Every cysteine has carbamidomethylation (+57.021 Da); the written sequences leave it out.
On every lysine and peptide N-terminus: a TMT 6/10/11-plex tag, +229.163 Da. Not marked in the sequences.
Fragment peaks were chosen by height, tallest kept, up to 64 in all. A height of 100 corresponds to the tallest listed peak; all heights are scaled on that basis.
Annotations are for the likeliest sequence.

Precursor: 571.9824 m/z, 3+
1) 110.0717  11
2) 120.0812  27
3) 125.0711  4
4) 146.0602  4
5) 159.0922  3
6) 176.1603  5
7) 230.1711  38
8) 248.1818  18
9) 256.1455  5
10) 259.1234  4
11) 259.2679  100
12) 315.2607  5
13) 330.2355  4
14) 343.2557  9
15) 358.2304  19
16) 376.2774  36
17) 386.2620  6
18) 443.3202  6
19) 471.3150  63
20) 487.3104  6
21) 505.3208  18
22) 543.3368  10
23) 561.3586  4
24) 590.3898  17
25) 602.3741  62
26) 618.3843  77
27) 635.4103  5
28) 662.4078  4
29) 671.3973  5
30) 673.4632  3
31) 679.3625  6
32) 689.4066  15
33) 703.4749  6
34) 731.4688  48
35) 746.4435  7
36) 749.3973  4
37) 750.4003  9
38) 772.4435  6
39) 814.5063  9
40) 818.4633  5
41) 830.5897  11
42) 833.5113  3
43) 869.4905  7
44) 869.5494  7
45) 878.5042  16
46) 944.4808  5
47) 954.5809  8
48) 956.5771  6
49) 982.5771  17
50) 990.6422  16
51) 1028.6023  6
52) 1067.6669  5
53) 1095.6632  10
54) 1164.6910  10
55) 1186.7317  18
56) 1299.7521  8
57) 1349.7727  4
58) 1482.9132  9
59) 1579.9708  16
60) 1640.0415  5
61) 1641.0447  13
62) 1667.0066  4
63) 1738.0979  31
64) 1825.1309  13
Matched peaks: y1 376.2774, y2 505.3208, y3 602.3741, y4 689.4066, b1 343.2557, b2 471.3150, b3 618.3843, b4 731.4688, b5 878.5042, y2-H2O 487.3104, y4-H2O 671.3973, y5-CH4SO 772.4435, b5-CH4SO 814.5063, a1 315.2607, a2 443.3202, a3 590.3898, a4 703.4749, immonium F 120.0812, intact tag 230.1711
Leading candidate: LQFLM[Oxidation]M[Oxidation]SPEK
Confidence: 99%
Modifications: oxidation on M5 and oxidation on M6
Chemical formula: C71[13C]8H130N14[15N]2O21S2
Calculated mass: 1712.9247 Da
Precursor mass error: +0.4 ppm
Matched intensity: 50%
Protein match: Uncharacterized protein YqfD (yqfD, P54469)
Position in protein: 138-147
Organism: Bacillus subtilis
Neutral mass: 1712.925 Da
Stretches of unproven order: none

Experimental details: The sample derives from Bacillus subtilis PY79. The sample: strain: PY79; material: mature spores; extract: high pH reversed-phase peptide fraction; fraction: 7. Digestion was done with trypsin. Instrument: Orbitrap Fusion.